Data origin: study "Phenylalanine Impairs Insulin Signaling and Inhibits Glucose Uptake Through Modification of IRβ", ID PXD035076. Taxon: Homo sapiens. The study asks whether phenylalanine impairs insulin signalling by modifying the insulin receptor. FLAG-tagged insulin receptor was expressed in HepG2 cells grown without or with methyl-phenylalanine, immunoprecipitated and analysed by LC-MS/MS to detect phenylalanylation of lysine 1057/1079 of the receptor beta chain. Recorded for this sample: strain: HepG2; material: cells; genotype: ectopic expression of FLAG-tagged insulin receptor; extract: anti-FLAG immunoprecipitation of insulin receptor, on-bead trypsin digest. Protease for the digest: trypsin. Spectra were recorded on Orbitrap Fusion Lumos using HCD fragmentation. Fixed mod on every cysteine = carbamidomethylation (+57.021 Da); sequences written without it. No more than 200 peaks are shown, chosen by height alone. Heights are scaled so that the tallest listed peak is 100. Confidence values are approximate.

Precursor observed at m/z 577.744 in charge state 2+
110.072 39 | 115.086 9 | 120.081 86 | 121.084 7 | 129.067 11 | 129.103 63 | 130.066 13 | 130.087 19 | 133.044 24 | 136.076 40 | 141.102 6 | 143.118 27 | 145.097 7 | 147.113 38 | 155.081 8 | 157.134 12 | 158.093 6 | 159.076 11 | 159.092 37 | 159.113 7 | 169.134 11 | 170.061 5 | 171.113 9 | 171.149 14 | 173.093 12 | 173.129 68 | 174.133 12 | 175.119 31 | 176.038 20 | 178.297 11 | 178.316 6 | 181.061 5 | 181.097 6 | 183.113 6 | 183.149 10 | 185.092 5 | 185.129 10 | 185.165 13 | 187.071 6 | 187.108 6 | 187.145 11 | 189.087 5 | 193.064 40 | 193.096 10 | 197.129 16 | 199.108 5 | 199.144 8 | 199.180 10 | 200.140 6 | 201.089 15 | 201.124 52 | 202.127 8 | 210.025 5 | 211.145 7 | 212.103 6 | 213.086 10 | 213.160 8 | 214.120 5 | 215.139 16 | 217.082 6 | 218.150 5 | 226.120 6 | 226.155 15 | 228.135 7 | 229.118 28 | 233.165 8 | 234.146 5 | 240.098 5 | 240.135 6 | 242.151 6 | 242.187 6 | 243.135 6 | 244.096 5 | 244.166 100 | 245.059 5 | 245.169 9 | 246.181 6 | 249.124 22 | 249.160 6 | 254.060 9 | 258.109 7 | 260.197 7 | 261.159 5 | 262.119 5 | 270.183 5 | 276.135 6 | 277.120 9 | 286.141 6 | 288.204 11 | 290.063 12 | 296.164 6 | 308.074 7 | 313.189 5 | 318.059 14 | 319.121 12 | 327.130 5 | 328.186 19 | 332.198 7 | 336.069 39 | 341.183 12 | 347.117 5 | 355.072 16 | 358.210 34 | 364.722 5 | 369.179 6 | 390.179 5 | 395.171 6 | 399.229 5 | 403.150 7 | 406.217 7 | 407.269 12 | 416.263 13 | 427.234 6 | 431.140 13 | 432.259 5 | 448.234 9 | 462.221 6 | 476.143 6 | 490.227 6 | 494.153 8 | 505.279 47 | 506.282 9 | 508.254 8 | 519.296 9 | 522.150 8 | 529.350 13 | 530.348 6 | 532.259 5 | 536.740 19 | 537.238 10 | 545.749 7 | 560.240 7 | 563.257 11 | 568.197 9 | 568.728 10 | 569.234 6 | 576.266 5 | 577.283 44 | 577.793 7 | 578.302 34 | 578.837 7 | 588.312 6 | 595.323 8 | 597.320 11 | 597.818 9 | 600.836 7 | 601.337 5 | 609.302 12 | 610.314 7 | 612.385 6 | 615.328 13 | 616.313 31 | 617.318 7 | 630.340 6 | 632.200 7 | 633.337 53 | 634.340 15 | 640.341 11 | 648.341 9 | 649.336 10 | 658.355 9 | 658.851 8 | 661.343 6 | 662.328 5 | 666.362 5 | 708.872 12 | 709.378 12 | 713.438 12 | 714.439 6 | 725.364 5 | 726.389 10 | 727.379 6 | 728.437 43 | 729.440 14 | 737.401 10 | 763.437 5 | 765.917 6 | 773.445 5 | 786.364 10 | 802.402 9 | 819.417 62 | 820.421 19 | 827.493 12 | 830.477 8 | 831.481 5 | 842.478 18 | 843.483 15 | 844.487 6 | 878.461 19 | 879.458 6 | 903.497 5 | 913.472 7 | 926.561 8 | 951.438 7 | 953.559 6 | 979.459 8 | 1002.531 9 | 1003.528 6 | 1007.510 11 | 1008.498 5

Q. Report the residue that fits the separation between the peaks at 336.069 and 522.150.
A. The residue matching the gap of 186.081 is tryptophan (W), residue mass 186.079.

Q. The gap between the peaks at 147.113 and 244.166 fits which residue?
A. The distance between the peaks is 97.053, which fits the residue mass of proline (P), 97.053.

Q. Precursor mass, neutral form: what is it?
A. 1153.473 Da = 2 × (m/z − 1.00728).

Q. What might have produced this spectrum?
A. (+27.99)-M(+15.99)CWQFNPK - fairly high

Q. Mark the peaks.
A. Imm-F at 120.081, Imm-F+i at 121.084, y1-H2O at 129.103, y1-NH3 at 130.087, Imm-C(cam) at 133.044, y1 at 147.113, Imm-W at 159.092, b1 at 176.038, y2-H2O at 226.155, y2 at 244.166, y2+i at 245.169, a2 at 308.074, b2-H2O at 318.059, b2 at 336.069, y3-NH3 at 341.183, y3 at 358.210, int(QFN) at 390.179, y7^2 at 490.227, a3 at 494.153, y4 at 505.279, y4+i at 506.282, b3 at 522.150, y5-NH3 at 616.313, y5-NH3+i at 617.318, b4-H2O at 632.200, y5 at 633.337, y5+i at 634.340, y6 at 819.417, y6+i at 820.421

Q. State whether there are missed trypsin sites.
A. No, none.

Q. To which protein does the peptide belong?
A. Insulin receptor (INSR, P06213), residues 1271 to 1278.